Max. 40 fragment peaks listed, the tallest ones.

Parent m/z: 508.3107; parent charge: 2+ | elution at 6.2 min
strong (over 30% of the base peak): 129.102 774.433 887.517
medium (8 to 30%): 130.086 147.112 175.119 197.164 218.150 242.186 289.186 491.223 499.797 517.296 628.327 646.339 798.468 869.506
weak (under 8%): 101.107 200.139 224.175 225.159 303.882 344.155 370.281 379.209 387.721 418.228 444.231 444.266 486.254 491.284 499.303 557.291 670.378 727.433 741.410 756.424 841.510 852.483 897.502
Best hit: KLKEVEAAK
Assignment confidence: firm
Alternative assignments: none
Modifications: none; Error: -0.5 ppm; Intensity explained: 87%; Cleavages seen: 8 of 8; Source protein: Protein kinase C and casein kinase substrate in neurons protein 2 (PACSIN2, Q9UNF0); Species: Homo sapiens; Precursor neutral mass: 1014.607 Da
Annotated peaks: 147.112 is y1, 218.150 is y2, 289.186 is y3, 418.228 is y4, 517.296 is y5, 646.339 is y6, 774.433 is y7, 387.721 is y7^2, 887.517 is y8, 444.266 is y8^2, 242.186 is b2, 370.281 is b3, 727.433 is b6, 798.468 is b7, 869.506 is b8, 129.102 is y1-18, 130.086 is y1-17, 200.139 is y2-18, 628.327 is y6-18, 756.424 is y7-18, 379.209 is y7-17^2, 224.175 is b2-18, 225.159 is b2-17, 852.483 is b8-17, 101.107 is a1, 841.510 is a8, 499.303 is precursor-18^2, 499.797 is precursor-17^2, 486.254 is int KEVE

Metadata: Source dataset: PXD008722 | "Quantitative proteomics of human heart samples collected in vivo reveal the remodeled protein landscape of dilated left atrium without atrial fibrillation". The material is from Homo sapiens. Recorded for this sample: material: right atrium biopsy; clinical group: mitral valve regurgitation; fraction: 12. Proteins were digested with trypsin. Data were collected with HCD fragmentation on Q Exactive.